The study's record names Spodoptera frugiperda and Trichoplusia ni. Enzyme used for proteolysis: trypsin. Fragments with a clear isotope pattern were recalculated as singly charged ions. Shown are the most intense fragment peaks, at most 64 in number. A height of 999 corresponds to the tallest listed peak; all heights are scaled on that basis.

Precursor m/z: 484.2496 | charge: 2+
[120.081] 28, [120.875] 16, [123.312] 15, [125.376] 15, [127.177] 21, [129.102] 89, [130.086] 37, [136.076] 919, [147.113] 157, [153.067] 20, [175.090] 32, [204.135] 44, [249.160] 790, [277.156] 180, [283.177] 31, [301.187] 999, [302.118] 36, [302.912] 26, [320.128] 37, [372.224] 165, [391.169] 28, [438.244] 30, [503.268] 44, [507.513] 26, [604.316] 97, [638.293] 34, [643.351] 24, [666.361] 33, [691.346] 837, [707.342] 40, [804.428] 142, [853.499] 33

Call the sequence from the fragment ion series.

The neutral mass of the precursor (m/z 484.2496, 2+) is 966.485 Da.

y series, C-terminal residue first, counted from water plus a proton (19.018):
y1 147.113: +128.095 = K
y2 204.135: +57.022 = G
y3 301.187: +97.052 = P
y4 372.224: +71.037 = A
y5 503.268: +131.044 = M
y6 604.316: +101.048 = T
y7 691.346: +87.030 = S
y8 804.428: +113.082 = L/I
MH+ - last y ion: 163.06 = Y

Matched peptide: YLSTMAPGK. Calculated mass: 966.484 Da. The steps do not tell L from I, so the letters chosen there are not shown by the ladders.

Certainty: 99%
Matched peaks: 301.19 -> y3 | 136.08 -> imm Y | 691.35 -> y7 | 249.16 -> a2 | 277.16 -> b2 | 372.22 -> y4 | 147.11 -> y1 | 804.43 -> y8 | 604.32 -> y6 | 129.10 -> y1-H2O | 503.27 -> y5 | 204.14 -> y2 | 320.13 -> internal STM | 130.09 -> y1-NH3 | 302.12 -> internal STM-H2O | 283.18 -> y3-H2O